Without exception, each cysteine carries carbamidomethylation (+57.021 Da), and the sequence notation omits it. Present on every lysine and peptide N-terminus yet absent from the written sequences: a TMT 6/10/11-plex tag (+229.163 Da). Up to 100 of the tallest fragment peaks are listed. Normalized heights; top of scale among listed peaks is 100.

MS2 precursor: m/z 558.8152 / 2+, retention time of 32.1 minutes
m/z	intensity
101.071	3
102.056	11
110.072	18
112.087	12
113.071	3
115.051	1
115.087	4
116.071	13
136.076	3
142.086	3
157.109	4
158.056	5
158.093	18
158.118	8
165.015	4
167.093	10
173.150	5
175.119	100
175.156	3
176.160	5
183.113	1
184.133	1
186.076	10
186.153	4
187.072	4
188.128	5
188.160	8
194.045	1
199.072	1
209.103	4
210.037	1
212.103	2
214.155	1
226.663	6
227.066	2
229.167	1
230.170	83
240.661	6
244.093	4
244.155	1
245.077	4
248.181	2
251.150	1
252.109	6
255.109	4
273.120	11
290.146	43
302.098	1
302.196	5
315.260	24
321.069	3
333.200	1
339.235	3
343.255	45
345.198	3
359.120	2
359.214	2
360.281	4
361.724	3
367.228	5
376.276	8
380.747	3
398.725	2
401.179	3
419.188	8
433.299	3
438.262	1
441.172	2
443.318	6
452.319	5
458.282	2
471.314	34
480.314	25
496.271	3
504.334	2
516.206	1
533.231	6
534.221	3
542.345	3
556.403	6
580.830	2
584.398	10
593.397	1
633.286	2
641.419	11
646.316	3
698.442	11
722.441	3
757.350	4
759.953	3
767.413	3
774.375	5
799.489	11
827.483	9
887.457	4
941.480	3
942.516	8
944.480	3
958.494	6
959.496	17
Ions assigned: 101.071: Q immonium, 102.056: E immonium, 112.087: R-NH3 immonium, 115.051: internal GG, 157.109: y1-H2O, 158.093: y1-NH3, 175.119: y1, 187.072: internal GE, 227.066: internal ED-H2O, 230.170: whole tag, 244.093: internal GGE, 245.077: internal ED, 273.120: y2-NH3, 290.146: y2, 302.098: internal GED, 315.260: a1, 343.255: b1, 359.120: internal GGED, 401.179: y3-H2O, 419.188: y3, 443.318: a2, 471.314: b2, 516.206: y5-NH3, 533.231: y5, 556.403: a3, 584.398: b3, 641.419: b4, 646.316: y6, 698.442: b5, 757.350: y7-NH3, 774.375: y7, 799.489: a6, 827.483: b6, 942.516: b7
Putative peptide: LQLGGEDR
Confidence in the match: secure, 99%
Alternative assignments: nothing close
Modifications: only the fixed ones | Chemical formula: C44[13C]4H82N13[15N]O16 | Intensity explained: 63% | Bond coverage: 7 of 7 | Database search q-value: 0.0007 | Protein: Semaphorin-4C (Sema4c, Q64151) | Organism: Mus musculus | Residues whose order the peaks leave open: none

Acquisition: The sample was taken from Mus musculus. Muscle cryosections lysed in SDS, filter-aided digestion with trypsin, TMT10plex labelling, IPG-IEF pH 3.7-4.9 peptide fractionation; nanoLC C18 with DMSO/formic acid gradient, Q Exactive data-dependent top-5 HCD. Peptides were produced with trypsin as the protease. MS2 spectra: HCD, acquired on Q Exactive.